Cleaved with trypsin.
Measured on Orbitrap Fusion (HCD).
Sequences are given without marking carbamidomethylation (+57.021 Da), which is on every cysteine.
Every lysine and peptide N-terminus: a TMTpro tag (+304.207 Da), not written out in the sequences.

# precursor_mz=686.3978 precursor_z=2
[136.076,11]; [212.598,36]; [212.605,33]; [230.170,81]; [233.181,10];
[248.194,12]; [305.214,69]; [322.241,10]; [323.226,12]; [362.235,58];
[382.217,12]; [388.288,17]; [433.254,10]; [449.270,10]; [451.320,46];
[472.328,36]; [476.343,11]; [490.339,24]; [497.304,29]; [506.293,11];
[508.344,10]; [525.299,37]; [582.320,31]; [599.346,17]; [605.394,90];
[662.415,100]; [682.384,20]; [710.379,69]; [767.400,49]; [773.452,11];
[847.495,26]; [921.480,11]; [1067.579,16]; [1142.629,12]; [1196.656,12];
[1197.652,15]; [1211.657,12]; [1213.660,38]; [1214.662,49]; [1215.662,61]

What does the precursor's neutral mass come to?
The value is 1370.781 Da, the product of (m/z − 1.00728) and 2.

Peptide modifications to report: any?
No, none.

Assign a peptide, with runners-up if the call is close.
GYGQGPGK
Match confidence: 99%

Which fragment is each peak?
136.076 imm(Y), 305.214 whole tag, 362.235 b1, 451.320 y1, 497.304 a2, 508.344 y2, 525.299 b2, 582.320 b3, 605.394 y3, 662.415 y4, 682.384 a4, 710.379 b4, 767.400 b5, 773.452 y5-NH3, 847.495 y6, 921.480 b7

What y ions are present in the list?
y1, y2, y3, y4 and y6.

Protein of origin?
HECT-type E3 ubiquitin transferase (Hecw2, D4ADD3), residues 1214 to 1221.

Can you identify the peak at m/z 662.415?
The ion y4 accounts for m/z 662.415: the last 4 residues (GPGK), charge 1+.